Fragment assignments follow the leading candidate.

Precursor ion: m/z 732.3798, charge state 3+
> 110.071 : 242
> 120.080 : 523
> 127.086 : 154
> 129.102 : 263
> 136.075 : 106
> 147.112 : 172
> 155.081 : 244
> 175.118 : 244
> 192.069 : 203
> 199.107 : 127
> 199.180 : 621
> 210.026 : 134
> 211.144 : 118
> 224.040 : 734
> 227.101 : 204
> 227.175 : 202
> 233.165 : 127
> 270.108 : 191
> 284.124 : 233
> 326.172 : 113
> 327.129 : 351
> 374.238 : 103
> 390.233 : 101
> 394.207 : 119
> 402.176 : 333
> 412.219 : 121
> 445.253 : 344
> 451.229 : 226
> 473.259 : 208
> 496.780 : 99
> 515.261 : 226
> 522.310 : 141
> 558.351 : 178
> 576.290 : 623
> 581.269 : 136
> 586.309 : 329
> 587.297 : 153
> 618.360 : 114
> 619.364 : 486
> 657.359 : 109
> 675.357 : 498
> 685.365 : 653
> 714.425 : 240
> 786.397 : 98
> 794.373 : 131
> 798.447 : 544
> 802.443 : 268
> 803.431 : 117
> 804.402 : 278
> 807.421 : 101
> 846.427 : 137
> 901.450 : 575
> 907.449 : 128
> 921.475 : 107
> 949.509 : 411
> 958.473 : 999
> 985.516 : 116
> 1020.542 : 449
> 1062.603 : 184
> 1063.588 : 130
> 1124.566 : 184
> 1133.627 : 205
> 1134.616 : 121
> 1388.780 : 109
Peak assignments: y1 = 175.118, y4 = 445.253, y5 = 576.290, y6 = 675.357, y7 = 804.402, y8 = 901.450, y8 2+ = 451.229, y9 = 958.473, b3 = 402.176, b4 = 515.261, b6 = 685.365, b7 = 798.447, b11 = 1124.566, y7-H2O = 786.397, PG-CO internal = 127.086, PG internal = 155.081, PE-CO internal = 199.107, LP internal = 211.144, PE internal = 227.101, PGD internal = 270.108, GPE internal = 284.124, PEV internal = 326.172, PGDG internal = 327.129, imm. H = 110.071, imm. Y = 136.075
Candidate sequences:
- TYHIAVLPGDGIGPEVMAQAR (99%)
Modified residues: none; Elemental formula: C97H155N27O29S; Error: -1.3 ppm; Share of listed intensity explained: 49%; Cleavages seen: 12 of 20; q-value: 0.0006; Observed mass: 2194.118 Da; Order taken from the database: T1-H3, A5-V6, P8-G11, A18-A20

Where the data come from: Enzyme: trypsin. Mass spectrometer: Q Exactive HF.